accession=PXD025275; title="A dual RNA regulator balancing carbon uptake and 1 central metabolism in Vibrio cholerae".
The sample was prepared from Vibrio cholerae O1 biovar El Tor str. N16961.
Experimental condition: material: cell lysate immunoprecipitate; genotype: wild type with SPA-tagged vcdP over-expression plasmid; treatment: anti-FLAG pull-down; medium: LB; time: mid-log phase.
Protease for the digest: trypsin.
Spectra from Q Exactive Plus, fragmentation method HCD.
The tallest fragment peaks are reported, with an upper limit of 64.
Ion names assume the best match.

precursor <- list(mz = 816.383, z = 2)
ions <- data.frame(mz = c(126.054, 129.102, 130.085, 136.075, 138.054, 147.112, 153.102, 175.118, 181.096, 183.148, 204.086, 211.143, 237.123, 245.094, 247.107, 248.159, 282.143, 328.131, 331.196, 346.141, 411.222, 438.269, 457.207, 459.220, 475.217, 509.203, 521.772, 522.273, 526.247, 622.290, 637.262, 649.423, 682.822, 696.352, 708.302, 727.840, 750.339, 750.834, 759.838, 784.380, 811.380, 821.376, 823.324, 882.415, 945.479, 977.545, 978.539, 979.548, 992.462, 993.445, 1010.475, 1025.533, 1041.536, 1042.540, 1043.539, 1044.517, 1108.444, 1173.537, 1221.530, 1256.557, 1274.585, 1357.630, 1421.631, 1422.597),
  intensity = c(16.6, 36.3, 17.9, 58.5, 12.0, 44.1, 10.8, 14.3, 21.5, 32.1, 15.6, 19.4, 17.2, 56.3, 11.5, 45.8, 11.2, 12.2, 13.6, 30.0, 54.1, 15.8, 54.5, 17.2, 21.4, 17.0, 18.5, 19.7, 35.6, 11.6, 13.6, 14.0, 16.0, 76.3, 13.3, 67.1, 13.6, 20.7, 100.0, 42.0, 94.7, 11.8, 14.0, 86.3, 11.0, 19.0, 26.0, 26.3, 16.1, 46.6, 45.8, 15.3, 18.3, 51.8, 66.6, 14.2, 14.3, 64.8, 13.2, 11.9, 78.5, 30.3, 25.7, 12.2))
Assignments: y1 at 147.112 | y2 at 248.159 | y3 at 411.222 | y4 at 526.247 | y6 at 696.352 | y7 at 811.380 | y8 at 882.415 | y9 at 1010.475 | y10 at 1173.537 | y11 at 1274.585 | y12 at 1421.631 | y13++ at 759.838 | b2 at 211.143 | b4 at 459.220 | b5 at 622.290 | b6 at 750.339 | b7 at 821.376 | b11 at 1221.530 | y1-H2O at 129.102 | y1-NH3 at 130.085 | y9-H2O at 992.462 | y13-CH4SO++ at 727.840 | y13-H2O++ at 750.834 | a2 at 183.148 | precursor-CH4SO++ at 784.380 | internal-PM(ox) at 245.094 | internal-PM(ox)T-H2O at 328.131 | internal-PM(ox)T at 346.141 | internal-PM(ox)TY at 509.203 | internal-PM(ox)TYQ at 637.262 | internal-PM(ox)TYQA at 708.302 | imm. Y at 136.075
Interpretation: IPM(ox)TYQAN(deam)GIDYTK 0.99
Chemical formula: C72H110N16O25S
Calculated monoisotopic mass: 1630.7549 Da
Intensity explained: 65%
Bonds covered: 12 of 13
Source protein: Membrane protein insertase YidC (yidC, Q9KVY4)
Residues: 154-167
Precursor neutral mass: 1630.751 Da
Order taken from the database: G9-I10